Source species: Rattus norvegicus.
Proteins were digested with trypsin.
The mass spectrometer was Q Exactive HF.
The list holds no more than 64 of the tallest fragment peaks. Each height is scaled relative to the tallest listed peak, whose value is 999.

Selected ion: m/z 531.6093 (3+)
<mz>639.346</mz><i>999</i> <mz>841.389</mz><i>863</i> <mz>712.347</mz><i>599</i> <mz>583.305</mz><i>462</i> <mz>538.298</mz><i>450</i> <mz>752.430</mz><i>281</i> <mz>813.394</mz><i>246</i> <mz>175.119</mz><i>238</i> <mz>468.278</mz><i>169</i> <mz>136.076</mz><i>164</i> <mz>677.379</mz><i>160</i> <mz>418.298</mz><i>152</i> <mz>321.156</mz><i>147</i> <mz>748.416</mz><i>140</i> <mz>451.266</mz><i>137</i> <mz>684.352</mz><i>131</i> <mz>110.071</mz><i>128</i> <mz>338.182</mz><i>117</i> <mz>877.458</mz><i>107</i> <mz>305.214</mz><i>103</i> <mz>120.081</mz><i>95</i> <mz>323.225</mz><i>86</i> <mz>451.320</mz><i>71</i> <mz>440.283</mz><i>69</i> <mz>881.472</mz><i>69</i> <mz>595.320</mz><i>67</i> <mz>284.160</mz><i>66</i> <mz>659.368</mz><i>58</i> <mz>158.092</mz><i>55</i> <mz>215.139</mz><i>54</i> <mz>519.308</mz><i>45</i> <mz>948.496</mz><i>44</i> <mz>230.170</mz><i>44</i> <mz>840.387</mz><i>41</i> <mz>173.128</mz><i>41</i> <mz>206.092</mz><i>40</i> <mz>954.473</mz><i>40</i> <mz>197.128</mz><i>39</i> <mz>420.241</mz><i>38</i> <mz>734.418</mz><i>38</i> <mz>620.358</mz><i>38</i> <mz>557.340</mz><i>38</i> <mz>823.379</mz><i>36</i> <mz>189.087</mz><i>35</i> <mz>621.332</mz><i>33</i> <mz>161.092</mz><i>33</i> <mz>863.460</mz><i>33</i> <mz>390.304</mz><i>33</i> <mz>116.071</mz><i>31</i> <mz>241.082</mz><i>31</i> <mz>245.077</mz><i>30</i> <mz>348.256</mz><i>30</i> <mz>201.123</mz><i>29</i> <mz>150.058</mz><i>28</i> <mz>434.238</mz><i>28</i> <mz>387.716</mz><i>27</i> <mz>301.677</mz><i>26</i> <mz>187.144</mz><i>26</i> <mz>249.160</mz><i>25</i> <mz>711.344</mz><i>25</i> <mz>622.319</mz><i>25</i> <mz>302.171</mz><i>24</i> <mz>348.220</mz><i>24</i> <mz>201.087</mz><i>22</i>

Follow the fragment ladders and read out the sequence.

Precursor neutral mass is 1591.806 Da (m/z 531.6093, charge state 3+).

y ladder from the C-terminus, baseline water + proton = 19.018:
y1 175.119: +156.101 = R
y2 338.182: +163.063 = Y
y3 451.266: +113.084 = L/I
y4 538.298: +87.032 = S
y5 639.346: +101.048 = T
y6 752.430: +113.084 = L/I
y7 881.472: +129.042 = E
From the last y ion up to MH+: 711.34 = a gap (residues unknown)

Series: b; read from: N-terminus; start: a proton (1.007):
b1 468.278: +467.271 = Y with the terminal +304.21
b2 583.305: +115.027 = D
b3 712.347: +129.042 = E
b4 841.389: +129.042 = E
b5 954.473: +113.084 = L/I

Matched peptide: [TMTpro]-YDEEITSLYR. Calculated mass: 1591.805 Da. Telling L from I takes more than these masses.

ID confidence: firm, 99%
Explained peaks:
- imm(Y), 136.08
- y1-NH3, 158.09
- int(TS-CO), 161.09
- int(SL-CO), 173.13
- y1, 175.12
- int(IT-CO), 187.14
- int(TS), 189.09
- int(IT-H2O), 197.13
- int(SL), 201.12
- int(IT), 215.14
- int(DE), 245.08
- int(ITS-H2O), 284.16
- int(ITS), 302.17
- cleaved tag, 305.21
- y2-NH3, 321.16
- y2, 338.18
- y3-NH3, 434.24
- a1, 440.28
- y3, 451.27
- b1, 468.28
- y4, 538.30
- b2, 583.31
- y5-H2O, 621.33
- y5-NH3, 622.32
- y5, 639.35
- a3, 684.35
- b3, 712.35
- y6-H2O, 734.42
- y6, 752.43
- a4, 813.39
- b4-H2O, 823.38
- b4, 841.39
- y7-H2O, 863.46
- y7, 881.47
- b5, 954.47